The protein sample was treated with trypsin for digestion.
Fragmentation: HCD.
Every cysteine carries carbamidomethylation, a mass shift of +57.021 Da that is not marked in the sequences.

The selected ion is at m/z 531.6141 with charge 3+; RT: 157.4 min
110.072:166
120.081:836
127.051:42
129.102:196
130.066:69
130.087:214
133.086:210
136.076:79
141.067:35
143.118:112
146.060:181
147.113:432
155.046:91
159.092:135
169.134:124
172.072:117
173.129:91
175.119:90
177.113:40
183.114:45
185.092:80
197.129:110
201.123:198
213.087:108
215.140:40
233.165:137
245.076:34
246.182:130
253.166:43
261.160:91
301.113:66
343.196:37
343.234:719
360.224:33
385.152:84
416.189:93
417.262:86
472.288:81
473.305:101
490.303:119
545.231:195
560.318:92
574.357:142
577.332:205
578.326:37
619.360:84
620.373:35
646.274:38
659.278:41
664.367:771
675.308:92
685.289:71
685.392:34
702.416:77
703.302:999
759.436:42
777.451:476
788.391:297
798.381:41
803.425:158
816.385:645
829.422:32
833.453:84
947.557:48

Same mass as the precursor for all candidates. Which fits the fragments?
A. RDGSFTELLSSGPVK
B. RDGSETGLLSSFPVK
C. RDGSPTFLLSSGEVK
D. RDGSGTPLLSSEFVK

RDGSETGLLSSFPVK, labeled B. For the b and y ions, the match counts are 4 for A, 13 for B, 3 for C and 4 for D.

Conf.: very high
Fragment matches: b7 = 703.302, imm F = 120.081, y6 = 664.367, y3 = 343.234, b8 = 816.385, y7 = 777.451, y1 = 147.113, a8 = 788.391, y1-17 = 130.087, y5 = 577.332, int. LS = 201.123, y1-18 = 129.102, b5 = 545.231, y2 = 246.182, int. PV-28 = 169.134, y4 = 490.303, int. PV = 197.129, b4 = 416.189, a7 = 675.308, int. LS-28 = 173.129, b7-18 = 685.289, y9 = 947.557, int. LS-18 = 183.114, y7-18 = 759.436, b8-18 = 798.381, b6 = 646.274